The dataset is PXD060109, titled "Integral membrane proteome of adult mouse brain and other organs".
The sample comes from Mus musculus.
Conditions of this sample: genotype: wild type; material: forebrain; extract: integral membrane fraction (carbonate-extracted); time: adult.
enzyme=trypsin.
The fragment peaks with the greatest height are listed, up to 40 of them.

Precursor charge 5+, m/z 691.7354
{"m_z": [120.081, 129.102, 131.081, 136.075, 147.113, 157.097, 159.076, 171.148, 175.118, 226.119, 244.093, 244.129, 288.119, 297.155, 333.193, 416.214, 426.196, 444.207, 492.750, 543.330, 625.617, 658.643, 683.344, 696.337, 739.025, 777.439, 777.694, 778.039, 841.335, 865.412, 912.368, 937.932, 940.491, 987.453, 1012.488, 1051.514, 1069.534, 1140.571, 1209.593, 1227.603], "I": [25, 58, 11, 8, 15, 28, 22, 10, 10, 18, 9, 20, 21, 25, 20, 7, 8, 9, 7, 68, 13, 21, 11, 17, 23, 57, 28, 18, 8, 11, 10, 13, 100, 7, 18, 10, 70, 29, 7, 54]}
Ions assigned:
  175.118 y1+
  937.932 y15++
  625.617 y15+++
  987.453 y16++
  658.643 y16+++
  696.337 y17+++
  739.025 y19+++
  865.412 b8+
  1012.488 b9+
  171.148 a2+
  120.081 immonium F
Proposed peptide: VVNSHVDNFLDGALVLEVDERDQDDEEARR (prob. 0.60)
Neutral mass: 3453.641 Da
Probably co-isolated: GVSAEYSFPLWK, 2+, precursor 692.35. Ions: y1+ 147.113, b2+ 157.097, b3+ 244.129, y2+ 333.193, b5+ 444.207, y4+ 543.330, y7+ 940.491, b10+ 1051.514, y8+ 1069.534, y9+ 1140.571, y10+ 1227.603